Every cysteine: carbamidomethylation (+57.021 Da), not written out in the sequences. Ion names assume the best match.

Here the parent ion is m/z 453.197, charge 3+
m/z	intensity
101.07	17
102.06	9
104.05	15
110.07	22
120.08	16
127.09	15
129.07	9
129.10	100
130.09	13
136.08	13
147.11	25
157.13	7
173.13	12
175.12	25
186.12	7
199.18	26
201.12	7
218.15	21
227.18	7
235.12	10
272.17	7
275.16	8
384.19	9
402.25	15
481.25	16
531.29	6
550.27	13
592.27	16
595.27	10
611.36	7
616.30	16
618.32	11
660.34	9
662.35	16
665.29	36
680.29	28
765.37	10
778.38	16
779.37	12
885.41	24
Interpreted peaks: 147.11 y1+ +K; 218.15 y2+ +A; 595.27 y5+ +DFD; 779.37 y7+ +PS; 129.10 y1-H2O+; 130.09 y1-NH3+; 201.12 y2-NH3+; 104.05 imm. M; 120.08 imm. F
Likeliest peptide: MKGDM[Oxidation]PSDFDAK - about even; or M[Oxidation]KGDMPSDFDAK - less likely
Neutral mass: 1356.569 Da

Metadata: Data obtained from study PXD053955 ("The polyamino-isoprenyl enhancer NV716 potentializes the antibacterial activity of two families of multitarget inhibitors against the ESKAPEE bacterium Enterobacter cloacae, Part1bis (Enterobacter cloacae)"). Species of origin: Enterobacter cloacae. Sample conditions: strain: ATCC 23355; material: cell lysate; extract: streptavidin enrichment of click-labelled proteins. Enzyme used for proteolysis: trypsin. Instrument | Q Exactive Plus. Charge deconvolution was applied to those fragments whose charge was readable.